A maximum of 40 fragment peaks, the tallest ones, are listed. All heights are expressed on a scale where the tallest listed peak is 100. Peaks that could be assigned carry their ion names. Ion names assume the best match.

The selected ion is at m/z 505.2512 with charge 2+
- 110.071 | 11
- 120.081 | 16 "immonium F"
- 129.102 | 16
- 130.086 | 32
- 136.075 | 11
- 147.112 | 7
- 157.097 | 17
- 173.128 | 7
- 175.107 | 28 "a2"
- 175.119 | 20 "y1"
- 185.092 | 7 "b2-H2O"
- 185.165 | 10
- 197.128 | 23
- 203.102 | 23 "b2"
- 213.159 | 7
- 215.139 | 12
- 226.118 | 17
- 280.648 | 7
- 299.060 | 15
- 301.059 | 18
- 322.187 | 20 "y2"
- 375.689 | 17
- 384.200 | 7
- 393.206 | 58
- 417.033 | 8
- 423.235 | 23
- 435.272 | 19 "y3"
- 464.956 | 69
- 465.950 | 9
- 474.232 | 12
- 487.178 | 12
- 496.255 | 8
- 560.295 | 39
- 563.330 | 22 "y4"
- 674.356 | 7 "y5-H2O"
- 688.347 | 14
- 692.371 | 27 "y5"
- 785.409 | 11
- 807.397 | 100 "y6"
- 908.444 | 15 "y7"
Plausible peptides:
#1 TTDEQLFR (very high, 99%)
Precursor error: +0.2 ppm
Bond coverage: 7 of 7
From protein: Geranylgeranyl transferase type-2 subunit alpha (RABGGTA, Q92696)
Protein positions: 346-353
Order not shown by the fragments: none

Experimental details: The specimen is from Homo sapiens. Precursor fragmentation: HCD.